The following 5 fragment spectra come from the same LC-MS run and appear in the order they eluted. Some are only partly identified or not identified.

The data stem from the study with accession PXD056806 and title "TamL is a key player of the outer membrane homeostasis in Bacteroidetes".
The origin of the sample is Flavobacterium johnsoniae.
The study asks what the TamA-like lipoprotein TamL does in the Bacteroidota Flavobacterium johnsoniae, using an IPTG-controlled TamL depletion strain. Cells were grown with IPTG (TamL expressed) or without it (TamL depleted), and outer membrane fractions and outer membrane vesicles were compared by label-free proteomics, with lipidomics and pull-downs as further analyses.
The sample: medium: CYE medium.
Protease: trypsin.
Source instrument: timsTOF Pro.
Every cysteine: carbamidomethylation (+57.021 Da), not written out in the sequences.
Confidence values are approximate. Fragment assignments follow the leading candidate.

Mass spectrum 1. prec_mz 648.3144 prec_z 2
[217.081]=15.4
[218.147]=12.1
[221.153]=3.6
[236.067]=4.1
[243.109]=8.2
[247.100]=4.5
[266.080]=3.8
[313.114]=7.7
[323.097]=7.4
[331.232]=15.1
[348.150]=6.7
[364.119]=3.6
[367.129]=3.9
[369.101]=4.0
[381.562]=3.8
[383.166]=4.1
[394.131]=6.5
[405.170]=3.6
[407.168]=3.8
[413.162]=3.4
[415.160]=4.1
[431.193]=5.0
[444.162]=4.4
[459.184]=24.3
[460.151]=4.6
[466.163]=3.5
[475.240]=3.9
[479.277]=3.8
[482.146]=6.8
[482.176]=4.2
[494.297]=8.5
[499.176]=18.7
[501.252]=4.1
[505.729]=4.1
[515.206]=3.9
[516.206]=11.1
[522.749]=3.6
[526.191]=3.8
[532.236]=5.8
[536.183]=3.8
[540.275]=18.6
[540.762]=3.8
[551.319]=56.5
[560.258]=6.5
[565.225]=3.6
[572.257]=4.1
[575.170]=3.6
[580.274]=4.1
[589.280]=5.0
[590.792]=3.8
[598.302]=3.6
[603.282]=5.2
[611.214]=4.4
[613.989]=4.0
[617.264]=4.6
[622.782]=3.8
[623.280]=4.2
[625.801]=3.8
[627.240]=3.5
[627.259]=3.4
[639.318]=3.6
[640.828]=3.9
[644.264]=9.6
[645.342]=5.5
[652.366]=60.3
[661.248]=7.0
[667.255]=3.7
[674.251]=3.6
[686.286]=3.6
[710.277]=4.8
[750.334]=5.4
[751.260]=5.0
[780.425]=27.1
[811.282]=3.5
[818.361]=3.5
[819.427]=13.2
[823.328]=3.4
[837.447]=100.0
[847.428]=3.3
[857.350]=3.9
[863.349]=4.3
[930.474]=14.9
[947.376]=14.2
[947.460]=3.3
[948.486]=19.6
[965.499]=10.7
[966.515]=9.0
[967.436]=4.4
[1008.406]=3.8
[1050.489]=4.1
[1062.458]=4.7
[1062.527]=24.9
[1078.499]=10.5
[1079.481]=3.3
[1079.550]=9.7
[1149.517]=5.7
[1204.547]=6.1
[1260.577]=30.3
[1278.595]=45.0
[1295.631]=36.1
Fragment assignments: no assignments
Peptide call: none found

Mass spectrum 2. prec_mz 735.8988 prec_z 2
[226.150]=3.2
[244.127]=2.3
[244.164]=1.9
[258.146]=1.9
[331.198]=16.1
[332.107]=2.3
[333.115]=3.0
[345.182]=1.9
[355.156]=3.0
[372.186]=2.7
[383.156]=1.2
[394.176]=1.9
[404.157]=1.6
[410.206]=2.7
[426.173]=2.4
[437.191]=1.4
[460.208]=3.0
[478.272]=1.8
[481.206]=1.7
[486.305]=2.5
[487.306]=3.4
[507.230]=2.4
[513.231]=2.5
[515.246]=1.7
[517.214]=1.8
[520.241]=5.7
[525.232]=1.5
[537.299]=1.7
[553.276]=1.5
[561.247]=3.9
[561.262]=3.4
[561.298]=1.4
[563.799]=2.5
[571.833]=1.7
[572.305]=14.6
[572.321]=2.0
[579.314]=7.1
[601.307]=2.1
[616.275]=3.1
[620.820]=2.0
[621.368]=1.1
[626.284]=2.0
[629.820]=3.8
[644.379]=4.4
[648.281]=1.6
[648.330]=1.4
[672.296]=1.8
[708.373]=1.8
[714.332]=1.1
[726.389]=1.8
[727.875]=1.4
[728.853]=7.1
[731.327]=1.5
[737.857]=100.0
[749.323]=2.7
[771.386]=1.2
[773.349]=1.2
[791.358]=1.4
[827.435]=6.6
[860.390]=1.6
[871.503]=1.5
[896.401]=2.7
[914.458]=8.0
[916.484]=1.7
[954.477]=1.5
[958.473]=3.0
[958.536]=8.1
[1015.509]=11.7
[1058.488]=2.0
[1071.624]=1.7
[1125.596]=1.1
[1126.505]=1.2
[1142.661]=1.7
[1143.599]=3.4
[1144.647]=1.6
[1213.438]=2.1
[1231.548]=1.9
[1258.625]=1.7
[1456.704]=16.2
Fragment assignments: no assignments
Peptide call: no reliable match

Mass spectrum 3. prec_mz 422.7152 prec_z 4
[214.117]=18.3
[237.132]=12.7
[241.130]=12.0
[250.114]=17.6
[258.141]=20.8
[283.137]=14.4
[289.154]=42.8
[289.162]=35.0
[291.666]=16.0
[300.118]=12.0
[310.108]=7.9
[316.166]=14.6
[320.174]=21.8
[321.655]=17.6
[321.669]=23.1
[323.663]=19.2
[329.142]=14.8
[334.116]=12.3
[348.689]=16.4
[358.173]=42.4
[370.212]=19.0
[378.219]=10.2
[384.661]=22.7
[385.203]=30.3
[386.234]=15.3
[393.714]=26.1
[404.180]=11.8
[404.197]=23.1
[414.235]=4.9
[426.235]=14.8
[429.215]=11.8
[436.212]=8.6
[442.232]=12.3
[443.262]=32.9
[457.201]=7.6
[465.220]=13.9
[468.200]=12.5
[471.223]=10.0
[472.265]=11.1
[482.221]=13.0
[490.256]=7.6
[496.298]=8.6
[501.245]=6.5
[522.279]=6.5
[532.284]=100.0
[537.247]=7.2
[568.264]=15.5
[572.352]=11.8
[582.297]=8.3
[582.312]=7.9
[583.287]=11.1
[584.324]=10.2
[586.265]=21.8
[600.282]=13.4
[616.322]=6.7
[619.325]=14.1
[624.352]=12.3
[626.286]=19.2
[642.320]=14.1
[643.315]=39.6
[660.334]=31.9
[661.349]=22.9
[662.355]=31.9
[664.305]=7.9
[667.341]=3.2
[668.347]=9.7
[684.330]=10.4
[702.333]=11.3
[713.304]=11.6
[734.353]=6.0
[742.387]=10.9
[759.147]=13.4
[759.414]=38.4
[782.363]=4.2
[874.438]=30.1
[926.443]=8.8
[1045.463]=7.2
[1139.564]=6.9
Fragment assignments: no assignments
Peptide call: unknown

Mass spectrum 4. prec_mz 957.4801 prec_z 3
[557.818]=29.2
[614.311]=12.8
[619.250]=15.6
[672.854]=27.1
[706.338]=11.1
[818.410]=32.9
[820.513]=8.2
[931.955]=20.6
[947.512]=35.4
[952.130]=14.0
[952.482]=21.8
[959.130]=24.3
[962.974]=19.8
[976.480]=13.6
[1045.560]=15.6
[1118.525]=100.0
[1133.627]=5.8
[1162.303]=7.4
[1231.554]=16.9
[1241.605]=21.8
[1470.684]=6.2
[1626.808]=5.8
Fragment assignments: no assignments
Peptide call: unassigned

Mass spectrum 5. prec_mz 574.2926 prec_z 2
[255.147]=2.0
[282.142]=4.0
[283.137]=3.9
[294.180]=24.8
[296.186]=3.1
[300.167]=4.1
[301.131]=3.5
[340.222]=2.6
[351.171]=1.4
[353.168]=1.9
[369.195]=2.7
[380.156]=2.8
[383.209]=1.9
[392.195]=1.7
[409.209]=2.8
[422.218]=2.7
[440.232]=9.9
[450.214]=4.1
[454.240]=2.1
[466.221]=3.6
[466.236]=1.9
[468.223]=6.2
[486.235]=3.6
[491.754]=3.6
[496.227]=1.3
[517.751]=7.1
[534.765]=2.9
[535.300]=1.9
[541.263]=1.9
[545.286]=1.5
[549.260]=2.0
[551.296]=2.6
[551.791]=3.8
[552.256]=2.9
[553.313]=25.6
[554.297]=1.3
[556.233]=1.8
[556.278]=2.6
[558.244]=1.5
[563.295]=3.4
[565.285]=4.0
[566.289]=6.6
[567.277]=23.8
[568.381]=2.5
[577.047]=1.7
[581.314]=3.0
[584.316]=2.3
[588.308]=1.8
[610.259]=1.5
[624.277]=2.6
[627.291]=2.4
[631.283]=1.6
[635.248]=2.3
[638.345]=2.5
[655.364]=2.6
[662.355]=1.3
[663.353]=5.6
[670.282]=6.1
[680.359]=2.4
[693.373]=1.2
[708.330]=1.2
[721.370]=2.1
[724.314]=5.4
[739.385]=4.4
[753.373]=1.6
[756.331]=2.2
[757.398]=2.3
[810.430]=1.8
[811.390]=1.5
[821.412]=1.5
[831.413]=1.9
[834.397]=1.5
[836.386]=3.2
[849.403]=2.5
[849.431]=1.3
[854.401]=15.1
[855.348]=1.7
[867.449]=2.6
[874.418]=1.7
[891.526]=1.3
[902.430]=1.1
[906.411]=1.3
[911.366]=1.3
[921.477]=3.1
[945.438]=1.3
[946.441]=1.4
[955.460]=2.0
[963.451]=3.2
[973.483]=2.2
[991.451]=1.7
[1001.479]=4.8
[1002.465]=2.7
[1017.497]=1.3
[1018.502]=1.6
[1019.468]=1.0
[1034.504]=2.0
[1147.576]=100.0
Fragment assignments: no assignments
Peptide call: no reliable match